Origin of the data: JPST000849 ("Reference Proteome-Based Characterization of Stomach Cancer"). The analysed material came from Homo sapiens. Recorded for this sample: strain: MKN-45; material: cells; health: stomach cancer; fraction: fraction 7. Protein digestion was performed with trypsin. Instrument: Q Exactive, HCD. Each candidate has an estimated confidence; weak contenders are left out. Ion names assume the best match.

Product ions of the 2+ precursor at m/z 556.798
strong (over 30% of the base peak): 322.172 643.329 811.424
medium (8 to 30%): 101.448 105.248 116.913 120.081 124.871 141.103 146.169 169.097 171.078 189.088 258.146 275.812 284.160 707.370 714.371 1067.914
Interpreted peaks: 643.329 y5, 322.172 y5++, 714.371 y6 +A, 811.424 y7 +P, 189.088 b2 +TS, 171.078 b2-H2O, 284.160 b3-H2O, 141.103 internal PA-CO, 169.097 internal PA, 120.081 F immonium
Best hit: TSLPAPMFSR(+6)
Estimated probability: 0.90
Calculated monoisotopic mass: 1111.5791 Da; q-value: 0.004; Source protein: Oxysterol-binding protein-related protein 2 (OSBPL2, Q9H1P3); Position in protein: 62-71; Taxon: Homo sapiens; Order not shown by the fragments: T1-S2, P6-R10